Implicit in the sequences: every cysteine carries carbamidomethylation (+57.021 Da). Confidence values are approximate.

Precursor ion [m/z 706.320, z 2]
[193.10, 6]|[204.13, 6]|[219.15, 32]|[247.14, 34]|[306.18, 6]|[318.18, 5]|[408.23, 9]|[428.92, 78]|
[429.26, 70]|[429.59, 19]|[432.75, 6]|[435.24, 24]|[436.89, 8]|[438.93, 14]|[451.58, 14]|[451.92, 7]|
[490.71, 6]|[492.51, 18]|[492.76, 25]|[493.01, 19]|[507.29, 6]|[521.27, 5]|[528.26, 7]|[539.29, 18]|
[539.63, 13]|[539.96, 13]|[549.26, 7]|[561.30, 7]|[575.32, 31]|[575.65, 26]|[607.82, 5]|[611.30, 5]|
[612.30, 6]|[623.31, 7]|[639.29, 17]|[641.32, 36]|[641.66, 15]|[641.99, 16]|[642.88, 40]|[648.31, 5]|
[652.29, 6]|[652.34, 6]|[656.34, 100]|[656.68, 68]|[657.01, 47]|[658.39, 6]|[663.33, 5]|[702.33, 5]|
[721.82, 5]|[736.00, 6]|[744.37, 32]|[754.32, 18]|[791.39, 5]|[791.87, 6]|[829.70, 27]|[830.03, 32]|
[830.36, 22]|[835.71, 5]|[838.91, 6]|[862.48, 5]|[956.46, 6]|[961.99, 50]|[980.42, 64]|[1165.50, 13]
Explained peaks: 204.13: y2 +GK | 408.23: y4 +GF | 639.29: y6 +CA | 754.32: y7 +D | 980.42: y9 +PE | 490.71: y9²⁺ | 1165.50: y11 +AN | 247.14: b2 +VF | 318.18: b3 +A | 219.15: a2
Top candidate: VFANPEDCAGFGK (confidence 0.99)
Modifications: only the fixed ones
Elemental formula: C62H90N16O20S
Matched intensity: 16%
Cleavages seen: 7 of 12
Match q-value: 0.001
Neutral mass: 1410.625 Da

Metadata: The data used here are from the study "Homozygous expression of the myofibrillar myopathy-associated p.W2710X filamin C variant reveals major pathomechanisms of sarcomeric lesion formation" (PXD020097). The sample material stems from Mus musculus. Conditions of this sample: material: soleus muscle fiber sarcoplasm, laser-microdissected; extract: tryptic digest. Digest: trypsin. The instrument in this experiment was Q Exactive.